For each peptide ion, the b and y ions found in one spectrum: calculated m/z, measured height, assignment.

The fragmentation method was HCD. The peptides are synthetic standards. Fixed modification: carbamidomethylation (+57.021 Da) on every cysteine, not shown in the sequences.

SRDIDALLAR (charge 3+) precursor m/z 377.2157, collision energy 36
(175.12,410) y(1),(180.12,13) y(3)++,(244.14,44) b(2),(246.16,329) y(2),(359.17,278) b(3),(359.24,690) y(3),(472.25,93) b(4),(472.32,162) y(4)
(543.36,81) y(5),(587.28,999) b(5),(658.32,246) b(6),(771.40,24) b(7)

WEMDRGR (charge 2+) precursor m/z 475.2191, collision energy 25
(175.12,151) y(1),(232.14,133) y(2),(316.13,337) b(2),(317.66,999) y(5)++,(382.18,128) y(6)++,(388.24,726) y(3),(562.20,330) b(4),(634.31,169) y(5)
(763.35,114) y(6),(775.32,96) b(6)

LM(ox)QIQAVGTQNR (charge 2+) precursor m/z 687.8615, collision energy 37
(175.12,342) y(1),(261.13,599) b(2),(289.16,50) y(2),(389.19,567) b(3),(417.22,76) y(3),(502.27,54) b(4),(518.27,98) y(4),(575.29,655) y(5)
(674.36,367) y(6),(745.40,726) y(7),(873.45,999) y(8),(986.54,518) y(9),(1114.60,560) y(10)

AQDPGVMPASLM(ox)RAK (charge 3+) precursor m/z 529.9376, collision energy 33
(147.11,112) y(1),(200.10,492) b(2),(315.13,290) b(3),(374.25,17) y(3),(396.72,21) y(7)++,(445.25,307) y(8)++,(510.77,232) y(9)++,(521.29,69) y(4)
(560.30,32) y(10)++,(568.27,53) b(6),(588.82,148) y(11)++,(634.37,36) y(5),(637.34,999) y(12)++,(694.85,194) y(13)++,(699.31,24) b(7),(721.40,102) y(6)
(792.44,78) y(7),(889.49,904) y(8),(1020.53,289) y(9),(1119.60,23) y(10),(1176.62,40) y(11)

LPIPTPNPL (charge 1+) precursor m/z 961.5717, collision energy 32
(211.14,302) b(2),(229.15,957) y(2),(324.23,193) b(3),(343.20,84) y(3),(421.28,88) b(4),(440.25,999) y(4),(522.33,166) b(5),(541.30,153) y(5)
(638.35,610) y(6),(733.42,116) b(7),(751.43,95) y(7),(830.48,19) b(8),(848.49,77) y(8)

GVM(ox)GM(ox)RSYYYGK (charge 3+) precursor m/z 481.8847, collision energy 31
(147.11,999) y(1),(157.10,499) b(2),(204.13,822) y(2),(304.13,64) b(3),(367.20,543) y(3),(457.70,95) b(8)++,(530.26,295) y(4),(542.25,91) y(8)++
(570.76,767) y(9)++,(644.28,510) y(10)++,(664.29,80) b(6),(914.39,140) b(8),(1077.45,175) b(9)